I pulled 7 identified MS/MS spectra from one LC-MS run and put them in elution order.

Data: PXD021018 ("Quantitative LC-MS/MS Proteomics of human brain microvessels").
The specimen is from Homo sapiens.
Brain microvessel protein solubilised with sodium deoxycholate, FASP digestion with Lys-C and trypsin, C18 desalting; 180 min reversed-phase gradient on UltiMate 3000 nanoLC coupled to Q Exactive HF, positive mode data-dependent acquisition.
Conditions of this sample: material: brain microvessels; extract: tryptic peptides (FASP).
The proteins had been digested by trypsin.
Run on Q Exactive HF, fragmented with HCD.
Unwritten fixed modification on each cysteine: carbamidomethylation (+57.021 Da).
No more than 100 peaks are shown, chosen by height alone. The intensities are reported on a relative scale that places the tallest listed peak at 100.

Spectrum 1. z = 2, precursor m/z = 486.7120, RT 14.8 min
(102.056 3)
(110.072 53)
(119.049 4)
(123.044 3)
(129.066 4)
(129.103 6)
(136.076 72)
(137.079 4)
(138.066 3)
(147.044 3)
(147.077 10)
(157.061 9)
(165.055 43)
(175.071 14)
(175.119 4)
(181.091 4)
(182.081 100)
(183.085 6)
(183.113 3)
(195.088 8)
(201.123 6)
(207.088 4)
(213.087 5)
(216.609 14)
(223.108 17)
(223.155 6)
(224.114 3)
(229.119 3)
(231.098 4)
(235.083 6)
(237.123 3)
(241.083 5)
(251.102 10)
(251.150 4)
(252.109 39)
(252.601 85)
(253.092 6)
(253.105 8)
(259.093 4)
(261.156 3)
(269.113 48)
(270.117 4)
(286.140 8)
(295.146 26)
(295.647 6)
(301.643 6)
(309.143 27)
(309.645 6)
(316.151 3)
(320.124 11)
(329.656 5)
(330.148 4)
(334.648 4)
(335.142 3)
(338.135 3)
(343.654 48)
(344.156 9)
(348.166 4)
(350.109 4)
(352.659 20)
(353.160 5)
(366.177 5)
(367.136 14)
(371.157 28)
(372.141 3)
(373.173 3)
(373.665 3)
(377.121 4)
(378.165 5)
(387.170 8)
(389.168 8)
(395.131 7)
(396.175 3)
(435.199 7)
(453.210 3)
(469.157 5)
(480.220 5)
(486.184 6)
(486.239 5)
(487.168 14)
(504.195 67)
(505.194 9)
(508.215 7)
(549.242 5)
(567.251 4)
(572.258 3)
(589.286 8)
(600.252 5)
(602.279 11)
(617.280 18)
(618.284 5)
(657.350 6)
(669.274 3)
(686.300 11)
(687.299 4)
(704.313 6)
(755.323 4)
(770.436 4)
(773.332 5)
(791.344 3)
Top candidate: HNHDLSSY
Conf.: very strong
Precursor mass error: -0.3 ppm | Backbone bonds with an ion: 6 of 7 | Organism: Homo sapiens
Assigned peaks:
182.081: y1
269.113: y2
252.109: b2
389.168: b3
504.195: b4
252.601: b4^2
617.280: b5
309.143: b5^2
704.313: b6
352.659: b6^2
791.344: b7
396.175: b7^2
251.102: y2-H2O
338.135: y3-H2O
235.083: b2-NH3
371.157: b3-H2O
372.141: b3-NH3
600.252: b5-NH3
686.300: b6-H2O
343.654: b6-H2O^2
773.332: b7-H2O
387.170: b7-H2O^2
224.114: a2
589.286: a5
147.077: SS-CO internal
157.061: SS-H2O internal
175.071: SS internal
183.113: LS-H2O internal
201.123: LS internal
229.119: DL internal
253.092: HD internal
316.151: DLS internal
366.177: HDL internal
367.136: NHD internal
453.210: HDLS internal
480.220: NHDL internal
110.072: imm. H
136.076: imm. Y
137.079: imm. Y M+1
183.085: y1 M+1
253.105: b4^2 M+1
270.117: y2 M+1
309.645: b5^2 M+1
344.156: b6-H2O^2 M+1
353.160: b6^2 M+1
505.194: b4 M+1
618.284: b5 M+1
687.299: b6-H2O M+1

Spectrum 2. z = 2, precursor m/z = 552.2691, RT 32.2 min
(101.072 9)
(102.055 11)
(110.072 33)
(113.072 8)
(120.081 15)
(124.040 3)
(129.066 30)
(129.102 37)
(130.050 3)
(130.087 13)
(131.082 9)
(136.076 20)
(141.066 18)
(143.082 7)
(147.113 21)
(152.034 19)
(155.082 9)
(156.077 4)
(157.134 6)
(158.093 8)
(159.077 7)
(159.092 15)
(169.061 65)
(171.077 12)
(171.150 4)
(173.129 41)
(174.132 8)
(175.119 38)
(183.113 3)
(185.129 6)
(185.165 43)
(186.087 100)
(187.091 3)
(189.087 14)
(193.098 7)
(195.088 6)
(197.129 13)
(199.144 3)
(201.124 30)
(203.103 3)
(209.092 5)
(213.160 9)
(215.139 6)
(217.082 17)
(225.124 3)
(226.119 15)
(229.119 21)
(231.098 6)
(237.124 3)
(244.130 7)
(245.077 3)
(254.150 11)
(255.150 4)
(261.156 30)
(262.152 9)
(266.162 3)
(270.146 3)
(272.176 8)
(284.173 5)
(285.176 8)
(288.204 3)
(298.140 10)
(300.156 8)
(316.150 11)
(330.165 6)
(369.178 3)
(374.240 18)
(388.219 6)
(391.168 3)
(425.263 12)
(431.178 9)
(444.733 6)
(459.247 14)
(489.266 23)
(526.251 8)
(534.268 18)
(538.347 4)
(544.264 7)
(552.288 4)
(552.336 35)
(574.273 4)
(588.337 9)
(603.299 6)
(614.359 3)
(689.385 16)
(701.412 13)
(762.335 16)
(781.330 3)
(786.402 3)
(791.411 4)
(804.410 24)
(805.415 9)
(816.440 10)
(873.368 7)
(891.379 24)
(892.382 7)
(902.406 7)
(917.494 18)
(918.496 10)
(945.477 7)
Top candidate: LVEGMDFHR
Conf.: strong
Precursor mass error: +0.6 ppm | Backbone bonds with an ion: 5 of 8
Assigned peaks:
175.119: y1
459.247: y3
574.273: y4
762.335: y6
891.379: y7
213.160: b2
158.093: y1-NH3
873.368: y7-H2O
185.165: a2
102.055: imm. E
110.072: imm. H
120.081: imm. F
892.382: y7 M+1

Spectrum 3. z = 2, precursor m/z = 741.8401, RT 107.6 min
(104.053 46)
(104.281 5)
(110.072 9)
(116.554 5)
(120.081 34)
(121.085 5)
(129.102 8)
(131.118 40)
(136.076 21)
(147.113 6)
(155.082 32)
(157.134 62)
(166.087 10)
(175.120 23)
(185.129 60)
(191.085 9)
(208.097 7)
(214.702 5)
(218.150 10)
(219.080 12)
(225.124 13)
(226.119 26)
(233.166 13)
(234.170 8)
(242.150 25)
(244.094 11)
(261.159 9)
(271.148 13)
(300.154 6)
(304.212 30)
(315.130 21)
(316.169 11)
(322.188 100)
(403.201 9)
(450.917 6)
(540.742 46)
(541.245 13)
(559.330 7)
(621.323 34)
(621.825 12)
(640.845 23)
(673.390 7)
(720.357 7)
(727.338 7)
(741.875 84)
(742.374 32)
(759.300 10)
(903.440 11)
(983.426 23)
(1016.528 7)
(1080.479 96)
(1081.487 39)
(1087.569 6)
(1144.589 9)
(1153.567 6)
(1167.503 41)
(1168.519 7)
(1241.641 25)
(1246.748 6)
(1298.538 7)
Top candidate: ALMSPGSCLEDFR
Conf.: very strong
Precursor mass error: +0.9 ppm | Backbone bonds with an ion: 6 of 12 | Organism: Homo sapiens
Assigned peaks:
175.120: y1
322.188: y2
983.426: y8
1080.479: y9
540.742: y9^2
1167.503: y10
185.129: b2
316.169: b3
403.201: b4
157.134: a2
155.082: PG internal
191.085: MS-CO internal
219.080: MS internal
104.053: imm. M
120.081: imm. F
121.085: imm. F M+1
541.245: y9^2 M+1
1081.487: y9 M+1

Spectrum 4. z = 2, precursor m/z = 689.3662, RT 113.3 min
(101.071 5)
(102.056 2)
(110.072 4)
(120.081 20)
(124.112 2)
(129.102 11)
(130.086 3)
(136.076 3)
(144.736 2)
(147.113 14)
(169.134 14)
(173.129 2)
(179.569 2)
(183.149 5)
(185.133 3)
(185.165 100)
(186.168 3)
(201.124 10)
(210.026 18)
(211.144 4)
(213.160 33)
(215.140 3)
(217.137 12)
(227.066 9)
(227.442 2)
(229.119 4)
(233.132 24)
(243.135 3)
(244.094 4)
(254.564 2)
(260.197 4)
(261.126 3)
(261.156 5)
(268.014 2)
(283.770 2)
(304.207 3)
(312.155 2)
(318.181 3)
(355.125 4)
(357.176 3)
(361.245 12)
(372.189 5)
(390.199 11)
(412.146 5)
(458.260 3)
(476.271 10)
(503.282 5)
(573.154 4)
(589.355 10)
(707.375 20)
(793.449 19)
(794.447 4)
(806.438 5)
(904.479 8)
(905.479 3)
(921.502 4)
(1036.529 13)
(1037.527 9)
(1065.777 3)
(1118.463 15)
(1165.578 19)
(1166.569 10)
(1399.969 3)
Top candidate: LVEDQGFLDTLK
Conf.: very strong
Precursor mass error: -0.7 ppm | Backbone bonds with an ion: 9 of 11 | Organism: Homo sapiens
Assigned peaks:
147.113: y1
260.197: y2
361.245: y3
476.271: y4
589.355: y5
793.449: y7
921.502: y8
1036.529: y9
1165.578: y10
213.160: b2
129.102: y1-H2O
130.086: y1-NH3
458.260: y4-H2O
904.479: y8-NH3
185.165: a2
201.124: VE-CO internal
215.140: TL internal
229.119: VE internal
244.094: DQ internal
318.181: GFL internal
101.071: imm. Q
102.056: imm. E
120.081: imm. F
186.168: a2 M+1
794.447: y7 M+1
905.479: y8-NH3 M+1
1037.527: y9 M+1

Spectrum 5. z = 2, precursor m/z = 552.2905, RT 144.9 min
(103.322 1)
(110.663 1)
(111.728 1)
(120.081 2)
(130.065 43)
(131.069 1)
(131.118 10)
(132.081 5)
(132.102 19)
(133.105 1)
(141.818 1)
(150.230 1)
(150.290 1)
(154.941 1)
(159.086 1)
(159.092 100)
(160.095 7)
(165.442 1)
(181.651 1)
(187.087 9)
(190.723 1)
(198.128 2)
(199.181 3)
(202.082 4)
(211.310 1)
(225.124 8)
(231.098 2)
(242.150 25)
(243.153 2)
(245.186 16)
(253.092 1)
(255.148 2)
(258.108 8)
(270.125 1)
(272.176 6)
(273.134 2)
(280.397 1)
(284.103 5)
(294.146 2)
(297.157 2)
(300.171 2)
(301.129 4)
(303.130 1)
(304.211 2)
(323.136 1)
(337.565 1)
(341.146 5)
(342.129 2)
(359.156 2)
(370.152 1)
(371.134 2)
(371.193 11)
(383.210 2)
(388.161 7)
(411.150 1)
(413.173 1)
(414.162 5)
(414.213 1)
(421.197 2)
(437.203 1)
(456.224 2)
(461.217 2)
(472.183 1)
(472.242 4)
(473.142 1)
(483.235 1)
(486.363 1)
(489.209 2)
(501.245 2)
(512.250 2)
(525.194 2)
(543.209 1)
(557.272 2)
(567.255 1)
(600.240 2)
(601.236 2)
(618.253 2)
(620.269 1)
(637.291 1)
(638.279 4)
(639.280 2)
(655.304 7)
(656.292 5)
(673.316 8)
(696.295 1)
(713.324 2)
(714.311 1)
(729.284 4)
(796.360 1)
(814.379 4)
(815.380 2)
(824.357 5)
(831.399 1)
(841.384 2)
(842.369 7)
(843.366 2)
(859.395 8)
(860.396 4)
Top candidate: LQETSNWLL
Conf.: very strong
Precursor mass error: +0.5 ppm | Backbone bonds with an ion: 6 of 8
Assigned peaks:
132.102: y1
245.186: y2
242.150: b2
371.193: b3
472.242: b4
673.316: b6
859.395: b7
225.124: b2-NH3
655.304: b6-H2O
656.292: b6-NH3
841.384: b7-H2O
842.369: b7-NH3
831.399: a7
202.082: SN internal
231.098: ET internal
258.108: QE internal
272.176: WL-CO internal
273.134: NW-CO internal
300.171: WL internal
301.129: NW internal
303.130: TSN internal
341.146: QET-H2O internal
359.156: QET internal
370.152: SNW-H2O internal
388.161: SNW internal
414.213: NWL internal
489.209: TSNW internal
501.245: SNWL internal
159.092: imm. W
133.105: y1 M+1
160.095: imm. W M+1
243.153: b2 M+1
843.366: b7-NH3 M+1
860.396: b7 M+1

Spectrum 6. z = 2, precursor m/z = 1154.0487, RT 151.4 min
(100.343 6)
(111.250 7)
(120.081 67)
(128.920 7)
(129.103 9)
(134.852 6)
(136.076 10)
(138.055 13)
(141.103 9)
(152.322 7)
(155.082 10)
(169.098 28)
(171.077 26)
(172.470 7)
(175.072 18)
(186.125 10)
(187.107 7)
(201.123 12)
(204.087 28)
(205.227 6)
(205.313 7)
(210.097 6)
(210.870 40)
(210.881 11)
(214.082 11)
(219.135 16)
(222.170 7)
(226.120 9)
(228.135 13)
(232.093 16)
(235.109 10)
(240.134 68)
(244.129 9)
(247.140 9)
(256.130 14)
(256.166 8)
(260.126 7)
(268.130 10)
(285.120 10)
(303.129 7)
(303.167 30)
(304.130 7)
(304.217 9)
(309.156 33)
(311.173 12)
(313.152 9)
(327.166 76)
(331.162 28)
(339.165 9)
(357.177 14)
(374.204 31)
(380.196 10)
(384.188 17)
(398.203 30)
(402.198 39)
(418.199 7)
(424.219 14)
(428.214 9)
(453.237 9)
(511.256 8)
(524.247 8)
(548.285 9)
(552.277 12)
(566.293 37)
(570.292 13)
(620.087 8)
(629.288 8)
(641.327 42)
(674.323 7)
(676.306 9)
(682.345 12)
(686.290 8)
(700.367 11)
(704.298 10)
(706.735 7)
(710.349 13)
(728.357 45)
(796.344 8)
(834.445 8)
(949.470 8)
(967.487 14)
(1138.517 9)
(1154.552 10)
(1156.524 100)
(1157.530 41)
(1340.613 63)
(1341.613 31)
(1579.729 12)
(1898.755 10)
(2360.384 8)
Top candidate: SSGVAPAASPAAPSPGSSGGGGFFSSL
Conf.: strong
Precursor mass error: +0.6 ppm | Backbone bonds with an ion: 11 of 26 | Organism: Homo sapiens
Assigned peaks:
219.135: y2
453.237: y4
1156.524: y13
1340.613: y15
1579.729: y18
175.072: b2
232.093: b3
331.162: b4
402.198: b5
570.292: b7
641.327: b8
728.357: b9
967.487: b12
201.123: y2-H2O
1138.517: y13-H2O
214.082: b3-H2O
313.152: b4-H2O
384.188: b5-H2O
552.277: b7-H2O
710.349: b9-H2O
949.470: b12-H2O
303.167: a4
374.204: a5
700.367: a9
226.120: SGV-H2O internal
228.135: GVA internal
240.134: APA internal
244.129: SGV internal
256.130: ASP internal
311.173: APAA internal
327.166: PAAS internal
339.165: PSPG internal
424.219: PAASP internal
120.081: imm. F
1157.530: y13 M+1
1341.613: y15 M+1

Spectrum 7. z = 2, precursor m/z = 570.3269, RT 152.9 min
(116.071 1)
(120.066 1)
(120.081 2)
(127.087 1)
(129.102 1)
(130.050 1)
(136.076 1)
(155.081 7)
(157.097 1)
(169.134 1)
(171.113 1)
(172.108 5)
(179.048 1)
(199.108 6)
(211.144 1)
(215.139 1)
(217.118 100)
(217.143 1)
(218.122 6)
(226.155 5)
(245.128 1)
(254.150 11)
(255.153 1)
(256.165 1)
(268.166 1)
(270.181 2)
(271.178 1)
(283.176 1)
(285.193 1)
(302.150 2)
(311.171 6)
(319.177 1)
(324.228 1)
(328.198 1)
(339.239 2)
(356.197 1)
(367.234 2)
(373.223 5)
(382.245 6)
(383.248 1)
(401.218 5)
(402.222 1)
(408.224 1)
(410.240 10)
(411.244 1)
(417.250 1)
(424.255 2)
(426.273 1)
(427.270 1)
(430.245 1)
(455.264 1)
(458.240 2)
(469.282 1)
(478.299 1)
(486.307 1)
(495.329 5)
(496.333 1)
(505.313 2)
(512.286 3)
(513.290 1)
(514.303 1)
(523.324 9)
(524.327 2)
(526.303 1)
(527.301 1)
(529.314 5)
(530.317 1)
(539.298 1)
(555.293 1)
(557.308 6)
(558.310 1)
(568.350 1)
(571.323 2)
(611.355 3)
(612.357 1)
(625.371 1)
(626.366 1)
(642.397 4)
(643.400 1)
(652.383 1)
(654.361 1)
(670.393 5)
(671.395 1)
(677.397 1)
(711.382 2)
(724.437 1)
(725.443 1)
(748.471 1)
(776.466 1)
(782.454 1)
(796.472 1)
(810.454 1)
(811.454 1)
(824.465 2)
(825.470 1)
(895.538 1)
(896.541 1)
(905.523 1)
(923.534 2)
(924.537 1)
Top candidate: FPGVGVLPGVPT
Conf.: very strong
Precursor mass error: +0.5 ppm | Backbone bonds with an ion: 9 of 11 | Organism: Homo sapiens
Assigned peaks:
120.066: y1
217.118: y2
245.128: b2
302.150: b3
401.218: b4
458.240: b5
557.308: b6
670.393: b7
824.465: b9
923.534: b10
199.108: y2-H2O
539.298: b6-H2O
652.383: b7-H2O
905.523: b10-H2O
373.223: a4
430.245: a5
529.314: a6
642.397: a7
796.472: a9
895.538: a10
127.087: PG-CO internal
129.102: GV-CO internal
155.081: PG internal
157.097: GV internal
211.144: LP internal
254.150: PGV internal
256.165: VGV internal
268.166: LPG internal
270.181: GVL internal
311.171: PGVG internal
367.234: GVLP internal
410.240: PGVGV internal
523.324: PGVGVL internal
120.081: imm. F
218.122: y2 M+1
255.153: PGV internal M+1
402.222: b4 M+1
411.244: PGVGV internal M+1
524.327: PGVGVL internal M+1
530.317: a6 M+1
558.310: b6 M+1
643.400: a7 M+1
671.395: b7 M+1
825.470: b9 M+1
896.541: a10 M+1
924.537: b10 M+1